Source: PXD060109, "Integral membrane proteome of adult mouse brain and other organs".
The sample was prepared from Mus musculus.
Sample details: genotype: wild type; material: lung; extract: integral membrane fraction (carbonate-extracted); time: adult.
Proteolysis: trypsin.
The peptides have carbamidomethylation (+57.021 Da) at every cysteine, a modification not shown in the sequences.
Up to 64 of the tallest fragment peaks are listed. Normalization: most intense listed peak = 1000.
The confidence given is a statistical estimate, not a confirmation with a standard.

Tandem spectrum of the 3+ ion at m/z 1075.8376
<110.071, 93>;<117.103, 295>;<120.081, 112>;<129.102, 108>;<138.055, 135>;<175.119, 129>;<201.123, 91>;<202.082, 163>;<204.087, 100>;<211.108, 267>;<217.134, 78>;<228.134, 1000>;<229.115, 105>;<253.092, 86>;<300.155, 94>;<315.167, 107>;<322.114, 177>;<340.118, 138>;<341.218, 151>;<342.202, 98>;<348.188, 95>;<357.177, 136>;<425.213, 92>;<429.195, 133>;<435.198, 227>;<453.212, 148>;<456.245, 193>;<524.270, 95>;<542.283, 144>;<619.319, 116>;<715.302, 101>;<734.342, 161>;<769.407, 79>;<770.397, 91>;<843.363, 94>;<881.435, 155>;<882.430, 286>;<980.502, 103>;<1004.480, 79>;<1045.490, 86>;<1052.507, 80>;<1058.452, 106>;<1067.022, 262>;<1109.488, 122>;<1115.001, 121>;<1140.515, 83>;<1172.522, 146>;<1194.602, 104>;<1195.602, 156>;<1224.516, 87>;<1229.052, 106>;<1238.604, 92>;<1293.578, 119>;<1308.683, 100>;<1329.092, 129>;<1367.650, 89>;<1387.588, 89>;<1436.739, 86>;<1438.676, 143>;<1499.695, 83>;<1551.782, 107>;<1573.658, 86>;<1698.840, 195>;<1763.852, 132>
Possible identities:
1. VQLDLAEIDLSQGAAQWYDLM[Oxidation]DDRDKGGS, 99%
Mods: oxidation on M21 | Formula: C137H213N37O51S | Precursor mass error: -0.7 ppm | Protein's organism: Mus musculus | Order taken from the database: V1-Q2, I8-D9, S11-Q16, L20-D22, R24-D25, K26-S29
Marked peaks:
mz,ion
201.123,internal LS
202.082,y(3)-H2O+
211.108,b(2)-NH3+
228.134,b(2)+
300.155,internal DLA
341.218,b(3)+
342.202,internal LDL
348.188,y(4)+
357.177,internal QLD
429.195,internal DLAE
456.245,b(4)+
619.319,y(6)+
734.342,y(7)+
769.407,b(7)+
980.502,b(9)-NH3+
1045.490,y(10)-CH4SO+
1058.452,y(19)++
1109.488,y(10)+
1115.001,y(20)++
1224.516,y(11)+
1229.052,y(22)++
1293.578,y(23)++
1329.092,y(24)++
1387.588,y(12)+
1436.739,b(14)-NH3+
1499.695,y(27)++
1573.658,y(13)+